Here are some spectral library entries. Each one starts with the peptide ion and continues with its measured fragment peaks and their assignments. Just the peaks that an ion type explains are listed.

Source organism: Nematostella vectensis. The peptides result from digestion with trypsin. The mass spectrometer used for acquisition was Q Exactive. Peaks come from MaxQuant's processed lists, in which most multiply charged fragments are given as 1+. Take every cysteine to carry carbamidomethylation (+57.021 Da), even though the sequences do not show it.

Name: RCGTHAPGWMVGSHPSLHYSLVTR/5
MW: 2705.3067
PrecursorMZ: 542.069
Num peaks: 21
213.160 8 internal-LV
341.161 11 internal-PGW
375.236 11 y3
475.208 19 b4
488.320 17 y4
575.352 43 y5
584.272 54 a5
612.266 100 b5
683.303 86 b6
738.416 30 y6
875.473 14 y7
995.458 17 a9
1023.453 22 b9
1172.641 73 y10
1379.711 23 y12-NH3
1453.752 36 y13
1552.823 30 y14
1683.855 24 y15
1813.836 8 b17-H2O
1926.965 14 y17
2024.016 68 y18
Match probability: 0.99